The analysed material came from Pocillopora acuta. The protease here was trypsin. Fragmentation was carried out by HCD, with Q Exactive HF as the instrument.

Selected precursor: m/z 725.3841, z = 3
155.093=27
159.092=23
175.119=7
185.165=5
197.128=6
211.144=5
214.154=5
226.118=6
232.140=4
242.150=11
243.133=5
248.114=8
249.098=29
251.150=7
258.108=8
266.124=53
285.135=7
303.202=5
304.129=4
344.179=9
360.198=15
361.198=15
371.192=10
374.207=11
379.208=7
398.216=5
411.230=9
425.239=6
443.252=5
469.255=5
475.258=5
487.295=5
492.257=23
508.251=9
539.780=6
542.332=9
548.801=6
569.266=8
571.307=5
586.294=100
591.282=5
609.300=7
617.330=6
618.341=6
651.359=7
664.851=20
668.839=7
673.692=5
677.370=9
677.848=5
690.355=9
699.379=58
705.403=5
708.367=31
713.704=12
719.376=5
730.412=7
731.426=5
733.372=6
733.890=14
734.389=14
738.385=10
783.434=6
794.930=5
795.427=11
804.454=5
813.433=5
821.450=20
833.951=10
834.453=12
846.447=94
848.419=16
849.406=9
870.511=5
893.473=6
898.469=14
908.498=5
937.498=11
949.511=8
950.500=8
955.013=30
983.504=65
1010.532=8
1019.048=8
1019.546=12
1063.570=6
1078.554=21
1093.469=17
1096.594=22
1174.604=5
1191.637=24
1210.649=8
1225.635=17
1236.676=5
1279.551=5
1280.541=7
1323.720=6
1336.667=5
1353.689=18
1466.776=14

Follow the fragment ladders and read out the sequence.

For precursor m/z 725.3841 and charge 3+: neutral mass 2173.130 Da.

y ladder as read from the C-terminus, with water plus a proton (19.018) as the base:
y1 175.119: +156.101 = R
y2 232.140: +57.021 = G
y3 360.198: +128.058 = Q
y5 586.294: +226.096 = maybe E + P; order not shown
y6 699.379: +113.085 = L/I
y7 846.447: +147.068 = F
y8 983.504: +137.057 = H
y9 1096.594: +113.090 = L/I
y10 1225.635: +129.041 = E
y11 1353.689: +128.054 = Q
y12 1466.776: +113.087 = L/I
Spacing between the final y ion and MH+: 707.36 = an unread stretch

Reading from the N-terminal end, the b series starts at a proton (1.007):
b2 266.124: +265.117 = maybe H + Q; order not shown
b3 379.208: +113.084 = L/I
b4 508.251: +129.043 = E
b5 609.300: +101.049 = T
b6 708.367: +99.067 = V
b7 821.450: +113.083 = L/I
b8 949.511: +128.061 = Q
b9 1078.554: +129.043 = E
b10 1191.637: +113.083 = L/I

Partial sequence: [265.117 Da]LETVLQELHFL[226.096 Da]QGR. Leu and Ile weigh the same, so both are written L.

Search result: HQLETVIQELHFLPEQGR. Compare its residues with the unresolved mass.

Gap 265.117 -> HQ (265.117)
Gap 226.096 -> PE (226.095)
Total: 2173.128 Da calculated, 2173.130 Da from the precursor.

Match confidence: 99%
Fragment ions: [(586.294, "y5"), (846.447, "y7"), (983.504, "y8"), (699.379, "y6"), (266.124, "b2"), (708.367, "b6"), (955.013, "y16++"), (249.098, "b2-NH3"), (1191.637, "b10"), (492.257, "y8++"), (1096.594, "y9"), (1078.554, "b9"), (664.851, "b11++"), (821.450, "b7"), (1353.689, "y11"), (1225.635, "y10"), (361.198, "b3-H2O"), (360.198, "y3"), (734.389, "y12++ isotope"), (1466.776, "y12"), (733.890, "y12++"), (898.469, "y15++"), (834.453, "b14-H2O++"), (1019.546, "y17++ isotope"), (242.150, "QL internal"), (371.192, "QLE internal"), (833.951, "y14++"), (738.385, "b12++"), (690.355, "b6-H2O"), (411.230, "b7++"), (508.251, "b4"), (258.108, "QE internal"), (248.114, "b2-H2O"), (1019.048, "y17++"), (949.511, "b8"), (569.266, "y5-NH3"), (1010.532, "y17-NH3++"), (379.208, "b3"), (251.150, "LH internal"), (175.119, "y1"), (668.839, "y11-NH3++"), (609.300, "b5"), (285.135, "y5-NH3++"), (539.780, "b9++"), (548.801, "y9++"), (794.930, "b13++"), (443.252, "LETV internal"), (475.258, "b8++"), (214.154, "QL-CO internal"), (398.216, "LHF internal"), (1174.604, "b10-NH3"), (1336.667, "y11-NH3"), (719.376, "prec-H2O+++"), (243.133, "LE internal"), (211.144, "LP internal"), (232.140, "y2")]